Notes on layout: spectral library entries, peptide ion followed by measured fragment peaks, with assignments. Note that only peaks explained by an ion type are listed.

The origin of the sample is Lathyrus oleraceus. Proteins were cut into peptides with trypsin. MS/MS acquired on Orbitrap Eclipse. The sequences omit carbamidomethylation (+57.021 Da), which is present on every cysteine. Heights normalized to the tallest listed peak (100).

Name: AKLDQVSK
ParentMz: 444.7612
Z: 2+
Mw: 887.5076
ms2:
  84.0443: 2  # Q-17 immonium
  84.0807: 18  # K-17 immonium
  86.0963: 1  # L/I immonium
  101.0708: 3  # Q immonium
  129.1018: 100  # y1-18
  130.0863: 5  # y1-17
  147.1130: 6  # y1
  183.1131: 4  # b2-17
  200.1395: 14  # b2
  216.1346: 4  # y2-18
  228.1347: 1  # QV internal
  229.1188: 2  # LD internal
  234.1453: 15  # y2
  244.0933: 5  # DQ internal
  295.2136: 3  # b3-18
  313.2243: 4  # b3
  333.2142: 7  # y3
  343.1620: 3  # DQV internal
  357.1776: 16  # LDQ internal
  400.7303: 6  # y7-17^2
  409.2436: 16  # y7^2
  428.2515: 5  # b4
  430.1945: 1  # DQVS internal
  436.2490: 2  # precursor-17^2
  456.2466: 4  # LDQV internal
  461.2727: 8  # y4
  556.3143: 2  # b5
  576.3001: 16  # y5
  655.3782: 2  # b6
  671.3729: 3  # y6-18
  689.3832: 51  # y6
  817.4781: 2  # y7
Est. probability: 99%

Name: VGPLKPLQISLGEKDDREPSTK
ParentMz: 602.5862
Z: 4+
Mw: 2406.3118
ms2:
  129.1019: 70  # a2
  147.1128: 15  # y1
  339.2383: 12  # PLK internal
  416.7128: 25  # y7^2
  487.9118: 9  # y13^3
  563.5641: 10  # y20^4
  631.3055: 100  # y11^2
  681.0380: 10  # y18^3
  681.3690: 19  # y18^3 M+1
  687.8467: 28  # y12^2
  705.4632: 8  # b7
  731.3638: 74  # y13^2
  751.0822: 12  # y20^3
  751.4129: 18  # y20^3 M+1
  770.0889: 30  # y21^3
  770.4237: 76  # y21^3 M+1
  787.9054: 41  # y14^2
  832.4176: 10  # y7
  833.5259: 25  # b8
  947.4435: 11  # y8
  948.4896: 16  # y17-17^2
  957.0032: 60  # y17^2
Est. probability: 99%

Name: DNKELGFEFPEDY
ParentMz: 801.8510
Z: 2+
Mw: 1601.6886
ms2:
  120.0802: 25  # F immonium
  136.0749: 19  # Y immonium
  177.1018: 5  # GF-28 internal
  182.0806: 17  # y1
  199.1068: 23  # PE-28 internal
  205.0964: 5  # GF internal
  227.1021: 48  # PE internal
  245.0766: 4  # ED internal
  279.0975: 5  # y2-18
  297.1078: 19  # y2
  342.1293: 69  # PED internal
  358.1708: 6  # b3
  408.1395: 7  # y3-18
  424.1866: 5  # FEF internal
  426.1507: 5  # y3
  447.2245: 5  # ELGF internal
  469.2036: 11  # b4-18
  487.2150: 17  # b4
  489.1981: 10  # FPED internal
  505.1962: 9  # y4-18
  523.2035: 100  # y4
  600.3010: 13  # b5
  670.2714: 17  # y5
  804.3898: 7  # b7
  916.4093: 6  # b8-17
  933.4299: 8  # b8
  1080.4945: 10  # b9
Est. probability: 99%

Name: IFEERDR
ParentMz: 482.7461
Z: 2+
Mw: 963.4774
ms2:
  84.0442: 5  # E-18 immonium
  86.0962: 100  # L/I immonium
  112.0864: 7  # R-17 immonium
  120.0806: 46  # F immonium
  158.0920: 5  # y1-17
  175.1188: 89  # y1
  233.1647: 55  # a2
  249.1233: 6  # FE-28 internal
  261.1597: 18  # b2
  272.1350: 6  # y2-18
  273.1194: 4  # y2-17
  277.1182: 6  # FE internal
  279.1432: 7  # y4-18^2
  288.1484: 61  # y4^2
  290.1461: 12  # y2
  352.6696: 8  # y5^2
  390.2005: 4  # b3
  401.1782: 5  # ERD internal
  417.6911: 8  # y6-17^2
  426.2038: 59  # y6^2
  428.2360: 5  # y3-18
  429.2192: 8  # y3-17
  473.7390: 21  # precursor-18^2
  474.2325: 12  # precursor-17^2
  530.2195: 9  # EERD internal
  558.2616: 19  # y4-17
  675.3432: 7  # b5
  686.3202: 10  # y5-18
  687.3039: 56  # y5-17
  704.3315: 15  # y5
  790.3708: 44  # b6
  833.3876: 8  # y6-18
  834.3710: 58  # y6-17
  851.3996: 12  # y6
Est. probability: 99%

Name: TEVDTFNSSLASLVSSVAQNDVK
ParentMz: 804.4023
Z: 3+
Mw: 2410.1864
ms2:
  120.0806: 14  # F immonium
  147.1127: 6  # y1
  203.1025: 28  # a2
  231.0976: 41  # b2
  246.1814: 9  # y2
  330.1662: 7  # b3
  358.1361: 5  # QND internal
  361.2090: 5  # y3
  429.1735: 11  # AQND internal
  445.1945: 7  # b4
  475.2518: 17  # y4
  546.2434: 6  # b5
  585.3001: 5  # y5-18
  586.2853: 9  # y5-17
  603.3102: 18  # y5
  674.3467: 69  # y6
  693.3102: 8  # b6
  773.4154: 24  # y7
  807.3513: 6  # b7
  860.4487: 40  # y8
  876.3821: 5  # b8-18
  894.3890: 6  # b8
  929.4646: 6  # y9-18
  930.4567: 8  # y9-17
  947.4792: 100  # y9
  963.4088: 16  # b9-18
  981.4156: 10  # b9
  1046.5477: 52  # y10
  1076.4905: 6  # b10-18
  1094.5026: 7  # b10
  1159.6302: 10  # y11
  1165.5404: 5  # b11
  1234.5607: 20  # b12-18
  1246.6666: 12  # y12
  1252.5765: 5  # b12
  1317.7030: 8  # y13
Est. probability: 99%

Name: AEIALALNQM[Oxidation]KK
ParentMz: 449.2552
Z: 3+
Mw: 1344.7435
ms2:
  102.0546: 32  # E immonium
  129.1017: 60  # y1-18
  130.0857: 23  # y1-17
  147.1127: 24  # y1
  173.0919: 100  # a2
  201.0869: 59  # b2
  256.1658: 22  # ALA internal
  298.2135: 16  # IAL internal
  369.2500: 11  # IALA internal
  389.2187: 21  # y6^2
  424.7382: 53  # y7^2
  481.2797: 43  # y8^2
  484.7985: 15  # y9-64^2
  516.7986: 54  # y9^2
  573.3414: 17  # y10^2
  600.3464: 28  # y5-64
  647.3223: 11  # y5-17
  664.3463: 53  # y5
  713.4303: 31  # y6-64
  777.4308: 47  # y6
  784.4671: 63  # y7-64
  848.4667: 84  # y7
  897.5539: 20  # y8-64
  961.5499: 22  # y8
  968.5902: 14  # y9-64
  1032.5896: 12  # y9
Est. probability: 99%